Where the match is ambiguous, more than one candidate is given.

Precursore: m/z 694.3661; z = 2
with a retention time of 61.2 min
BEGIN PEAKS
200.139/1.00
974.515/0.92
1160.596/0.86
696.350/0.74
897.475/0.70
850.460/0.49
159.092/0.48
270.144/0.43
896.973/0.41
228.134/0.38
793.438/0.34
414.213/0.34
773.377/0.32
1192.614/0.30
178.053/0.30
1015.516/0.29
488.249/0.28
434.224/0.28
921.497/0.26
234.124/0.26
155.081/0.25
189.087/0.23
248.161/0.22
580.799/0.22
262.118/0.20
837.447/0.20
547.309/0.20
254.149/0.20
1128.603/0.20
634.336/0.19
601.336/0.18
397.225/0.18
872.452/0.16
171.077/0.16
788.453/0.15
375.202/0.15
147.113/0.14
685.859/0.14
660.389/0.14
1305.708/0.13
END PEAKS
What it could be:
#1 NLWGEQLIADTK	confident, 99%
Calculated mass: 1386.7143 Da
Precursor mass error: +2.4 ppm
Matched intensity: 41%
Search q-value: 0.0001
Source protein: Sll0837 protein (sll0837, P73762)
Species: Synechocystis sp.
Observed mass: 1386.718 Da
Residues the ladder does not order: N1-L2, G4-E5, A9-D10
Interpreted peaks: y1 147.113 | y2 248.161 | y4 434.224 | y5 547.309 | y6 660.389 | y7 788.453 | y9 974.515 | y10 1160.596 | y10++ 580.799 | b2 228.134 | b3 414.213 | a2 200.139 | immonium W 159.092

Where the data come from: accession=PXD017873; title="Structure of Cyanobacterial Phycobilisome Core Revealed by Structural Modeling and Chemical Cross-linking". The biological source of the sample is Synechocystis sp. PCC 6803 substr. GT-S. The study aims to model the structure of the cyanobacterial phycobilisome core and its coupling to the photosystems. Isolated phycobilisome core preparations were cross-linked with an isotope-coded cross-linker, and the cross-links were identified by mass spectrometry. The cross-link restraints were combined with homology modeling. Sample details: treatment: BS3 chemical cross-linking. Protein cleavage by trypsin. The instrument in this experiment was Q Exactive HF.